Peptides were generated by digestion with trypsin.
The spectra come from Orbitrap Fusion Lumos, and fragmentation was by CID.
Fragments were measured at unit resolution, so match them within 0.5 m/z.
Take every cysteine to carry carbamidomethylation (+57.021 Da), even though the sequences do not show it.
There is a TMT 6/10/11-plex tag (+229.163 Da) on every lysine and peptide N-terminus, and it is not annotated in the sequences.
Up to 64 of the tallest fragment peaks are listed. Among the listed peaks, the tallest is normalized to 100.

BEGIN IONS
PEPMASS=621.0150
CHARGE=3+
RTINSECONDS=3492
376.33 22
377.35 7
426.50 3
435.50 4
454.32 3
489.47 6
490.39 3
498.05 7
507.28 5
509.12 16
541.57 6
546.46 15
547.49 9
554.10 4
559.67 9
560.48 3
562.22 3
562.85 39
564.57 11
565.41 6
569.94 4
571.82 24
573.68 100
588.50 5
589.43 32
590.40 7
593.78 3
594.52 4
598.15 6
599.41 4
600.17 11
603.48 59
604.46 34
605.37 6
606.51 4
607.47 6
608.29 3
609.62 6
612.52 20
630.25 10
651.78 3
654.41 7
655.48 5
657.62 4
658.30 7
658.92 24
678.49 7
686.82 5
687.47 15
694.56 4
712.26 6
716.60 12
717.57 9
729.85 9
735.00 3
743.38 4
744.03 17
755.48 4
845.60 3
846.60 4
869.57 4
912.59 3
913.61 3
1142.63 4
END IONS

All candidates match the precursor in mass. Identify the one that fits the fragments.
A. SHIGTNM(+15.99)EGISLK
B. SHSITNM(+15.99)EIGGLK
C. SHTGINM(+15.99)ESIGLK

Answer: B, SHSITNM(+15.99)EIGGLK. Count of matched b and y ions: 5 for A, 20 for B and 8 for C.

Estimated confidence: 0.99
Marked peaks: 573.68: b(8)++, 603.48: y(4), 376.33: y(1), 509.12: b(7)++, 546.46: y(3), 716.60: y(5), 564.57: b(8)-H2O++, 630.25: b(9)++, 654.41: b(4), 377.35: y(1) M+1, 489.47: y(2), 755.48: b(5), 869.57: b(6), 435.50: b(6)++, 454.32: b(2), 845.60: y(6)